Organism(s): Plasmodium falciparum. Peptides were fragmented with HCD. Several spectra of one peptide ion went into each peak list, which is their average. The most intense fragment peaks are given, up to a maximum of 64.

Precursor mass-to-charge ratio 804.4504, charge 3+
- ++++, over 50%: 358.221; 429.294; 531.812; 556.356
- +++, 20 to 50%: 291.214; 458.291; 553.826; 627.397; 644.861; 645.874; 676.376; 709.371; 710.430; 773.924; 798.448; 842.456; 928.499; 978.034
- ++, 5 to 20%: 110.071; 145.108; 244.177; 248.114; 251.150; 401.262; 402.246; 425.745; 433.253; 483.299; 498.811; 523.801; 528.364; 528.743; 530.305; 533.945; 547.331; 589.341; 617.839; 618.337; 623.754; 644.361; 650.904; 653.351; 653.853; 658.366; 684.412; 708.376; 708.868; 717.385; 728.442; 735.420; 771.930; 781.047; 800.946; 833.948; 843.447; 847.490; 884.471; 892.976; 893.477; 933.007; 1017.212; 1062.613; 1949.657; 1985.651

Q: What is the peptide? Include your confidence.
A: {"(itraq4)-VNVVATHLQAGDNK(itraq4)EQQK(itraq4)": "99%"}

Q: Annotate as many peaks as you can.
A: 110.071 (imm H), 145.108 (tag ion), 244.177 (b1), 251.150 (internal-HL), 291.214 (y1), 358.221 (b2), 401.262 (y2-H2O), 402.246 (y2-NH3), 429.294 (a3), 433.253 (b7²⁺), 528.364 (a4), 530.305 (y3-NH3), 531.812 (y6²⁺), 547.331 (y3), 553.826 (b9²⁺), 556.356 (b4), 589.341 (b10²⁺), 627.397 (b5), 653.351 (y9²⁺), 658.366 (y4-H2O), 676.376 (y4), 708.376 (y10-H2O²⁺), 708.868 (y10-NH3²⁺), 709.371 (y10-NH3²⁺ 13C), 710.430 (b6-H2O), 717.385 (y10²⁺), 728.442 (b6), 773.924 (y11²⁺), 798.448 (p-H2O³⁺), 833.948 (y12-NH3²⁺), 842.456 (y12²⁺), 847.490 (b7-H2O), 884.471 (y13-NH3²⁺), 892.976 (y13²⁺), 893.477 (y13²⁺ 13C), 928.499 (y14²⁺), 933.007 (b15²⁺), 978.034 (y15²⁺), 1062.613 (y6)

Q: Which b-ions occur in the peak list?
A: b1, b2, b4, b5, b6, b7, b9, b10 and b15.

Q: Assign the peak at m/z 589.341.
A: The m/z 589.341 peak is b10²⁺, meaning the first 10 residues (VNVVATHLQA), charge 2+.

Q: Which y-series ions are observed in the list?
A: y1, y3, y4, y6, y9, y10, y11, y12, y13, y14 and y15.